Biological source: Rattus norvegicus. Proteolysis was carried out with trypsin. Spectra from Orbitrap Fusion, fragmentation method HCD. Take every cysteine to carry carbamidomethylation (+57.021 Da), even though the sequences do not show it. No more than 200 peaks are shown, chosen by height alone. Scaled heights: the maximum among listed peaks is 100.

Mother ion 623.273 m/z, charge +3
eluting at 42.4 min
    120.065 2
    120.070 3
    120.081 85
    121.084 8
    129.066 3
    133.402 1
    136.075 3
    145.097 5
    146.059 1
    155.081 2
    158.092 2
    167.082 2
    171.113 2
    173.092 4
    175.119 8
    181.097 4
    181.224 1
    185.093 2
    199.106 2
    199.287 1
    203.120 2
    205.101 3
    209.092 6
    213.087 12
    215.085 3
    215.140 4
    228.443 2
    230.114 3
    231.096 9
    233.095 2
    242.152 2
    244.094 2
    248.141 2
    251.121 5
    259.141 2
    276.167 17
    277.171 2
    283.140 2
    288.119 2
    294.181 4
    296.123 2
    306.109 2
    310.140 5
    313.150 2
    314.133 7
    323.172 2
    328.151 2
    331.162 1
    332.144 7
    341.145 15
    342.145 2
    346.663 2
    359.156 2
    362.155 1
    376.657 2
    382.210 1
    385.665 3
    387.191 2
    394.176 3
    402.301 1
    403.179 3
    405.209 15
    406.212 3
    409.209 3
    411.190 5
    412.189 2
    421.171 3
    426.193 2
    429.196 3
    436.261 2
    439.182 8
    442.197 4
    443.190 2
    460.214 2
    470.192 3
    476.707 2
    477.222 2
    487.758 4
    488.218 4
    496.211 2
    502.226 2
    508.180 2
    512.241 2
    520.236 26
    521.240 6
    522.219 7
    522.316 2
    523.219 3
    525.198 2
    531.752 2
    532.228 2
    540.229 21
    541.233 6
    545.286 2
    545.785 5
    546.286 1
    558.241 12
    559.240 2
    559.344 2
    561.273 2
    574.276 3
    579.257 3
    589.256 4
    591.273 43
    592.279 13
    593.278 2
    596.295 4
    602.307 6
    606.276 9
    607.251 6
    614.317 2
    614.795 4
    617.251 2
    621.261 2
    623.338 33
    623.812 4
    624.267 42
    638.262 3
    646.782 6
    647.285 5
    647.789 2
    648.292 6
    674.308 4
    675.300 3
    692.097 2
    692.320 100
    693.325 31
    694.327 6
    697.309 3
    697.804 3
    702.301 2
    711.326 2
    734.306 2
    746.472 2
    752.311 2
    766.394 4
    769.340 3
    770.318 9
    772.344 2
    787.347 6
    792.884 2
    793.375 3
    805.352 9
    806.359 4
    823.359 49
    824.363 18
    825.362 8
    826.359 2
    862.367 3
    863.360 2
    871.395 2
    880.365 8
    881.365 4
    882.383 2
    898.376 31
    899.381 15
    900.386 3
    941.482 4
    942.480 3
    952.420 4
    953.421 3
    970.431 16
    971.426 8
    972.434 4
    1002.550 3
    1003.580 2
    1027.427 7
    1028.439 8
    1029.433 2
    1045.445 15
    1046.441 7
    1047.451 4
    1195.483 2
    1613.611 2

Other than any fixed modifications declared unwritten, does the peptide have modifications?
No, none to report.

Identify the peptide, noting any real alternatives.
EPTETPDQFMTADETR - near certain

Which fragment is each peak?
ion	m/z
y1	175.119
y2	276.167
y3	405.209
y4	520.236
y5	591.273
y6	692.320
y6^2	346.663
y7	823.359
y8	970.431
b3	328.151
b5	558.241
b7	770.318
b8	898.376
b9	1045.445
y1-17	158.092
y2-17	259.141
y4-18	502.226
y6-18	674.308
y6-17	675.300
y7-18	805.352
y7-18^2	403.179
y8-18	952.420
y11-18^2	646.782
y12-18^2	697.309
y12-17^2	697.804
b2-18	209.092
b3-18	310.140
b4-18	439.182
b5-18	540.229
b7-18	752.311
b8-18	880.365
b9-18	1027.427
a2	199.106
internal TA-28	145.097
internal TA-18	155.081
internal TA	173.092
internal PD-28	185.093
internal MT-28	205.101
internal PD	213.087
internal MT-18	215.085
internal TE	231.096
internal MT	233.095
internal DQ	244.094
internal TAD	288.119
internal TPD-18	296.123
internal TPD	314.133
internal TET	332.144
internal PDQ	341.145
internal PTET	429.196
imm(F)	120.081
imm(F) 13C	121.084
y2 13C	277.171
y3 13C	406.212
y4 13C	521.240
b5-18 13C	541.233
b5 13C	559.240
y5 13C	592.279
y5 13C2	593.278
y11-18^2 13C	647.285
y11-18^2 13C2	647.789
y6 13C	693.325
y6 13C2	694.327
y7-18 13C	806.359
y7 13C	824.363
y7 13C2	825.362
y7 13C3	826.359
b8-18 13C	881.365
b8 13C	899.381
b8 13C2	900.386
y8-18 13C	953.421
y8 13C	971.426
y8 13C2	972.434
b9-18 13C	1028.439
b9-18 13C2	1029.433
b9 13C	1046.441
b9 13C2	1047.451

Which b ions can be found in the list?
b3, b5, b7, b8 and b9.

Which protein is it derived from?
CD44 antigen (Cd44, P26051), residues 477 to 492.

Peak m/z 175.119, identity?
Ion y1 is the peak at m/z 175.119: the last residue (R), charge 1+.